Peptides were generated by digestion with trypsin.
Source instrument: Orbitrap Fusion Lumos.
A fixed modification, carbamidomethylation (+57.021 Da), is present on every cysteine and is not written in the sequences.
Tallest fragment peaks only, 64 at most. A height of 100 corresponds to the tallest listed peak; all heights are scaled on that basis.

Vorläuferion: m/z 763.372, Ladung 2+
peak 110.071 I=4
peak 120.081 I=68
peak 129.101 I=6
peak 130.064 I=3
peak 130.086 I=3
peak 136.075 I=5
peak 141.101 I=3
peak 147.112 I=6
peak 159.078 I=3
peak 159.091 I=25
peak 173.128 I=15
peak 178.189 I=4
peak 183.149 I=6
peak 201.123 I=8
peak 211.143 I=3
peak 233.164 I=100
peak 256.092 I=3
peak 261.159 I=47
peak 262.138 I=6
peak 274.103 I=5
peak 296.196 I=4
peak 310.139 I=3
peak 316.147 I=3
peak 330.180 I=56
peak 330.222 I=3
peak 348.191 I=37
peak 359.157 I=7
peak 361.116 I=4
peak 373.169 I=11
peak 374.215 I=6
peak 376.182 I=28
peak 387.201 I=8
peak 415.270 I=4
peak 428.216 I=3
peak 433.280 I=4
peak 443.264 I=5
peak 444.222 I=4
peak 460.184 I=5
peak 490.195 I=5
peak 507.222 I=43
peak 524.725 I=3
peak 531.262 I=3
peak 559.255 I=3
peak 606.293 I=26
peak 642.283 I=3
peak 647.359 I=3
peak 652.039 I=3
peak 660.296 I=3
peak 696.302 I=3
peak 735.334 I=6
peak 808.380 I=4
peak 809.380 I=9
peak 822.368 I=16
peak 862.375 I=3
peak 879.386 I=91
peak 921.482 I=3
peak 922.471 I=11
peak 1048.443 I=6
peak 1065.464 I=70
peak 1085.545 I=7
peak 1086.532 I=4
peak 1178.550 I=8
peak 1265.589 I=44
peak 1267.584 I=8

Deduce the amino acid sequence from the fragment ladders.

Neutral precursor mass: 1524.729 Da, from m/z 763.372 at charge 2+.

For the y series, read from the C-terminus and start from water plus a proton (19.018):
y1 147.112: +128.094 = K
y2 262.138: +115.026 = D
y3 376.182: +114.044 = N
y4 507.222: +131.040 = M
y5 606.293: +99.071 = V
y6 735.334: +129.041 = E
y7 822.368: +87.034 = S
y8 879.386: +57.018 = G
y9 1065.464: +186.078 = W
y10 1178.550: +113.086 = L/I
y11 1265.589: +87.039 = S
From the final y ion to the whole peptide (MH+): 260.15 = a gap, perhaps F + L/I

The b ions, taken from the N-terminus, build up from a proton (1.007):
b2 261.159: +260.152 = a gap, perhaps F + L/I
b3 348.191: +87.032 = S
b5 647.359: +299.168 = a gap, perhaps L/I + W

These singly charged ions give only part of the sequence: [260.152]SLWGSEVMNDK. Mass does not tell L from I, so L stands for either.

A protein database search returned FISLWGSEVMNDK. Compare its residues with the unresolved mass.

FI weighs 260.152, for the gap of 260.152.
Peptide mass: 1524.728 Da (calculated).

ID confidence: very high
Interpreted peaks:
- immonium F, 120.081
- y1-H2O, 129.101
- y1-NH3, 130.086
- y1, 147.112
- immonium W, 159.091
- int(IS-CO), 173.128
- int(IS), 201.123
- a2, 233.164
- int(GSE-H2O), 256.092
- b2, 261.159
- y2, 262.138
- int(GSE), 274.103
- int(SEV), 316.147
- b3-H2O, 330.180
- b3, 348.191
- y3-NH3, 359.157
- int(MND), 361.116
- int(GSEV), 373.169
- y3, 376.182
- int(SLW), 387.201
- b4-H2O, 443.264
- int(SLWG), 444.222
- int(WGSE), 460.184
- y4-NH3, 490.195
- y4, 507.222
- y9-NH3++, 524.725
- y5, 606.293
- b5, 647.359
- y6, 735.334
- y7, 822.368
- y8, 879.386
- y9-NH3, 1048.443
- y9, 1065.464
- y10, 1178.550
- y11, 1265.589